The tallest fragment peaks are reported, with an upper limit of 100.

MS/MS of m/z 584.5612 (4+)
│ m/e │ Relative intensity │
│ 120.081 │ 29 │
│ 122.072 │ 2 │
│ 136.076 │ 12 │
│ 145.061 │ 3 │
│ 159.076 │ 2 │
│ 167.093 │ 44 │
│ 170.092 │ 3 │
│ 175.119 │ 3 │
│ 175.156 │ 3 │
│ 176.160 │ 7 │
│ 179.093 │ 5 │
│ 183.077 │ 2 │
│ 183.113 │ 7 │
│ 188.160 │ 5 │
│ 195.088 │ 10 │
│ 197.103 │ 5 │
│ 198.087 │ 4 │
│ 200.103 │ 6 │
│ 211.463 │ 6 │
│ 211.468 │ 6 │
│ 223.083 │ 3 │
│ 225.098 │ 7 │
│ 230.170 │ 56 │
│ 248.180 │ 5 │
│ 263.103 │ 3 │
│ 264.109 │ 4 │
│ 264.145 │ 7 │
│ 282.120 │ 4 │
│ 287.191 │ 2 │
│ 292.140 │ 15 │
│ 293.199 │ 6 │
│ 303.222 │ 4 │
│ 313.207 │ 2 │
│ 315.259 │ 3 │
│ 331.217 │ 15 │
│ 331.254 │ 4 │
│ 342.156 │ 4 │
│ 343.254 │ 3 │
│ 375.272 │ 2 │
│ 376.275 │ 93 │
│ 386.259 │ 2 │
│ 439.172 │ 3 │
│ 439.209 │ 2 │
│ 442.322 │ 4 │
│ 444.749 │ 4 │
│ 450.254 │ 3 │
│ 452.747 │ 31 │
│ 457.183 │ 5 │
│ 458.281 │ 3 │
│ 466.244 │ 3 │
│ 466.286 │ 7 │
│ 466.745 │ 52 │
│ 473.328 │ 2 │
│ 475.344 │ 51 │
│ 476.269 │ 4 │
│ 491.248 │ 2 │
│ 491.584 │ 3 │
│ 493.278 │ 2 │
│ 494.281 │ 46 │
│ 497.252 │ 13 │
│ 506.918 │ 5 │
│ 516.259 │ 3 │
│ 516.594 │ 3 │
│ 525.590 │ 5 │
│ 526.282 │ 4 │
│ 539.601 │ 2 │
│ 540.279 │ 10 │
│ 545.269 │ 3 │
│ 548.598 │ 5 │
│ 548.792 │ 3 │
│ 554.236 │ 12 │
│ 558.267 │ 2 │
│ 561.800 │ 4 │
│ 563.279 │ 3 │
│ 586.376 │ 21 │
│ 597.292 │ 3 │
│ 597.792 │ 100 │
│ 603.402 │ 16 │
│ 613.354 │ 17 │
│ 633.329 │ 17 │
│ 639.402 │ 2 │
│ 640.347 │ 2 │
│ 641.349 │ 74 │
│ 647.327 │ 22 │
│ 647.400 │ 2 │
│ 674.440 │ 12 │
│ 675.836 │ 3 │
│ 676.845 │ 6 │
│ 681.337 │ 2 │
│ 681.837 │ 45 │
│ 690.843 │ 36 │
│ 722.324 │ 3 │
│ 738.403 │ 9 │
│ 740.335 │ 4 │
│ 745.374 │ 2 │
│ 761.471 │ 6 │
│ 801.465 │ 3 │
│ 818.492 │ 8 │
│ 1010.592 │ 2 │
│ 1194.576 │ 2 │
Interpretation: (+229.16)-TYFPH(+57.02)FDVSHGSAQVK(+229.16)
How sure: 90%
PTMs: a TMT 6/10/11-plex tag on the N-terminus, carbamidomethylation on H5 and a TMT 6/10/11-plex tag on K16; Theoretical neutral mass: 2334.2163 Da; Bond coverage: 15 of 15; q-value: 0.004; Neutral mass: 2334.216 Da; Order taken from the database: none
Peak identities:
376.275 y(1)
475.344 y(2)
603.402 y(3)
674.440 y(4)
761.471 y(5)
818.492 y(6)
331.217 b(1)
494.281 b(2)
641.349 b(3)
738.403 b(4)
466.745 b(5)++
540.279 b(6)++
1194.576 b(7)
597.792 b(7)++
647.327 b(8)++
690.843 b(9)++
525.590 b(11)+++
586.376 y(3)-NH3
801.465 y(6)-NH3
476.269 b(2)-H2O
681.837 b(9)-H2O++
303.222 a(1)
466.286 a(2)
613.354 a(3)
145.061 int. GS
159.076 int. SA
167.093 int. HG-CO
195.088 int. HG
197.103 int. SH-CO
200.103 int. AQ
225.098 int. SH
263.103 int. FD
264.109 int. SHG-H2O
264.145 int. PH(+57.02)-CO
282.120 int. SHG
292.140 int. PH(+57.02)
342.156 int. H(+57.02)F
439.209 int. FPH(+57.02)
457.183 int. H(+57.02)FD
554.236 int. PH(+57.02)FD
740.335 int. PH(+57.02)FDVS
120.081 imm F
136.076 imm Y
230.170 tag ion

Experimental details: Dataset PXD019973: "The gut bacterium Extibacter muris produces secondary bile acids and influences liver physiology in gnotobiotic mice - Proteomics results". The sample analysed here came from Mus musculus. Sample details: material: liver. Digest: trypsin. The data come from Q Exactive HF.